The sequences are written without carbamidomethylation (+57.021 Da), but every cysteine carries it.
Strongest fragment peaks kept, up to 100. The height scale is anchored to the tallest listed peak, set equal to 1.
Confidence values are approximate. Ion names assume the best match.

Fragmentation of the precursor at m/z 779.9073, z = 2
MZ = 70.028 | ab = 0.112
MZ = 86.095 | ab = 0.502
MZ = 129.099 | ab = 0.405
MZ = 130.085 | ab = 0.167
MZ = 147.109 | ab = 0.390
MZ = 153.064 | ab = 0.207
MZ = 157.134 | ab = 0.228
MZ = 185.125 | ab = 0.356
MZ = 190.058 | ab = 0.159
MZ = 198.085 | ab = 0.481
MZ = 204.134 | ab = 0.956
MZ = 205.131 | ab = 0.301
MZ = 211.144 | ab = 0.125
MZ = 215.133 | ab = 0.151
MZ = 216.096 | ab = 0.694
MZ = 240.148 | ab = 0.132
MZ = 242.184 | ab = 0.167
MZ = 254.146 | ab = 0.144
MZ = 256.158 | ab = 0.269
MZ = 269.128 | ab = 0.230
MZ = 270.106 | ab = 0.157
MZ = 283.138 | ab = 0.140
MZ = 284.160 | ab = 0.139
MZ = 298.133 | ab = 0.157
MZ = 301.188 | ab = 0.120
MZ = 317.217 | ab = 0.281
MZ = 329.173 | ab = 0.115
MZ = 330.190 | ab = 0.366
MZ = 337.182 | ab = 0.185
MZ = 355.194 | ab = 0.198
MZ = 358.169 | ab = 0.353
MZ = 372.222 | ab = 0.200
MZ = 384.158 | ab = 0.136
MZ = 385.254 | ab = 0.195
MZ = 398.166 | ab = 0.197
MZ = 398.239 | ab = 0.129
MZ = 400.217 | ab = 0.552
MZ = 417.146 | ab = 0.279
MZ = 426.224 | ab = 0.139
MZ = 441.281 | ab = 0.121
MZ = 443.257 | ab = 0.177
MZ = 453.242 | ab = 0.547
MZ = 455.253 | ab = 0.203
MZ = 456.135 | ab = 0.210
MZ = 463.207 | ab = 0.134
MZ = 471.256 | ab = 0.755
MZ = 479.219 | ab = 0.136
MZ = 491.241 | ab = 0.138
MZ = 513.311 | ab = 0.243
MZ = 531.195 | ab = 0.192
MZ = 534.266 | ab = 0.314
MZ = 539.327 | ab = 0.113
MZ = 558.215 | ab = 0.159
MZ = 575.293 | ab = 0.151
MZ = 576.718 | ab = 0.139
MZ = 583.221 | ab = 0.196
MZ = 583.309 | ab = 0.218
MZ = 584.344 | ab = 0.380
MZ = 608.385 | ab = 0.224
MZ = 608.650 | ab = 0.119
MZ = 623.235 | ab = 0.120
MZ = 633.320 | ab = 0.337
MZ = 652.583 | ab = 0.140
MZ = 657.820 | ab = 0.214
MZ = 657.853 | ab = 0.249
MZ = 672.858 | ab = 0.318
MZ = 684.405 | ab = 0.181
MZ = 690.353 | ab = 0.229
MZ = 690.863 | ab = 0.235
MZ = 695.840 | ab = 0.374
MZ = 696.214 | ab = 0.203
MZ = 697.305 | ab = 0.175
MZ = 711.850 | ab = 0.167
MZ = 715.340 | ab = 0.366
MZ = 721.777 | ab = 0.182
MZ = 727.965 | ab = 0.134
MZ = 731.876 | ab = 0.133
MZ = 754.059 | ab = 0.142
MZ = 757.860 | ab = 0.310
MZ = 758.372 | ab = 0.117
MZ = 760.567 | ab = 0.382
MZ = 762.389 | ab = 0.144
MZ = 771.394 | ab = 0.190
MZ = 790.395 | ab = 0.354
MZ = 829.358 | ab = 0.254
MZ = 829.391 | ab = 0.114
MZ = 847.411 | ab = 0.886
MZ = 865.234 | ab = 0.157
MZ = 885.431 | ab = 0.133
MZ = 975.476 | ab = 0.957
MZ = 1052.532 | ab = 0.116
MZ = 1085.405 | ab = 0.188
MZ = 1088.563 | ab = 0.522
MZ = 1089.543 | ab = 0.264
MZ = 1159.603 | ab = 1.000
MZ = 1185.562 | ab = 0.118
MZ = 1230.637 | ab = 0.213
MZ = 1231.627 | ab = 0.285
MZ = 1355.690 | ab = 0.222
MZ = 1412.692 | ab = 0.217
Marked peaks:
204.134  y2
317.217  y3
575.293  y5
790.395  y7
847.411  y8
975.476  y9
1088.563  y10
1159.603  y11
1230.637  y12
216.096  b3
400.217  b5
471.256  b6
584.344  b7
1355.690  b14
1412.692  b15
130.085  y1-NH3
829.391  y8-H2O
198.085  b3-H2O
453.242  b6-H2O
372.222  a5
771.394  precursor-NH3^2
86.095  Imm-L/I
First choice: GSALAALQGTNEEIGK
Probability: 99%
PTMs: none; Formula: C65H111N19O25; Precursor mass error: +0.1 ppm; Bond coverage: 11 of 15; Source protein: Elongation factor Tu (L484_025018, W9QVI5)

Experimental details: Sample: Morus alba. The sample was digested using trypsin. Measured on 6550 iFunnel Q-TOF LC/MS (CID).